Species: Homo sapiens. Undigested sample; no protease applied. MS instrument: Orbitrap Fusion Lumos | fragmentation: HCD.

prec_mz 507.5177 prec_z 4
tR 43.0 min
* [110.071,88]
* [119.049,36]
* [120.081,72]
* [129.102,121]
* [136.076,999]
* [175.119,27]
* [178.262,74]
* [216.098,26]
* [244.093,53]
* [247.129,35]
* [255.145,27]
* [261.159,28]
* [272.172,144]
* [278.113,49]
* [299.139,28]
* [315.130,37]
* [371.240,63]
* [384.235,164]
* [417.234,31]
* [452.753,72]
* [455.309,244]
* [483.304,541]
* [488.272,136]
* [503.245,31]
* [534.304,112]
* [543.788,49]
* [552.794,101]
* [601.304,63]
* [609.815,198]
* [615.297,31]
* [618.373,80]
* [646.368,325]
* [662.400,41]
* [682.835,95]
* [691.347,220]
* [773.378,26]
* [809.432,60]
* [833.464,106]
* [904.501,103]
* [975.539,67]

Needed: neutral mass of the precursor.
With 1.00728 as the proton mass, (m/z − 1.00728) × 4 = 2026.042 Da.

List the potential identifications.
1. RINVYYNEAAGNKYVPR - secure

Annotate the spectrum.
175.119 y1, 272.172 y2, 371.240 y3, 534.304 y4, 662.400 y5, 833.464 y7, 417.234 y7++, 904.501 y8, 452.753 y8++, 975.539 y9, 488.272 y9++, 552.794 y10++, 609.815 y11++, 691.347 y12++, 384.235 b3, 483.304 b4, 646.368 b5, 809.432 b6, 255.145 y2-NH3, 543.788 y10-H2O++, 601.304 y11-NH3++, 682.835 y12-NH3++, 455.309 a4, 618.373 a5, 216.098 NE-CO internal, 244.093 NE internal, 278.113 YN internal, 315.130 NEA internal, 136.076 immonium Y